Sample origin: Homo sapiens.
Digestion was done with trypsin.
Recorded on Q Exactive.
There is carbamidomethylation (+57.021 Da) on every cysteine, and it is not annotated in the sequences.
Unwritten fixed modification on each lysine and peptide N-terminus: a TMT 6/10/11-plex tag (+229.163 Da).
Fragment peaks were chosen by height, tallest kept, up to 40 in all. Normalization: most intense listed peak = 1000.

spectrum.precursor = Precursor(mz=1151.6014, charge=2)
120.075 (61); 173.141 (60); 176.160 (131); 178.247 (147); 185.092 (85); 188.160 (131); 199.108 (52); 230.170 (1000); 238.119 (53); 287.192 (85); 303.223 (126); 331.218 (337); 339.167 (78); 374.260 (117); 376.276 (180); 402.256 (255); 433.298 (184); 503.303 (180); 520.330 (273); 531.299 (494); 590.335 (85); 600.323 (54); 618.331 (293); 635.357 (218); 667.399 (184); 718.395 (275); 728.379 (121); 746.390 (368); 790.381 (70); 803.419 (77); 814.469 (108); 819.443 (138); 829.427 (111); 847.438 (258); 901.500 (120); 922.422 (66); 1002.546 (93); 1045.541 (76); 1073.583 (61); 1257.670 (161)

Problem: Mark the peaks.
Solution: 376.276 y1 +K, 433.298 y2 +G, 520.330 y3 +S, 667.399 y4 +F, 814.469 y5 +F, 901.500 y6 +S, 1002.546 y7 +T, 1073.583 y8 +A, 1257.670 y10 +PS, 331.218 b1 +T, 402.256 b2 +A, 531.299 b3 +E, 618.331 b4 +S, 746.390 b5 +Q, 847.438 b6 +T, 1045.541 b8 +PT, 600.323 b4-H2O, 829.427 b6-H2O, 303.223 a1, 374.260 a2, 503.303 a3, 590.335 a4, 718.395 a5, 819.443 a6, 185.092 internal PS, 199.108 internal TP, 230.170 intact tag

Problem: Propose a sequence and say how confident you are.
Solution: TAESQTPTPSATSFFSGK
Conf.: 99%
Competing matches: none

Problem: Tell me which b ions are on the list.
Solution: b1, b2, b3, b4, b5, b6 and b8.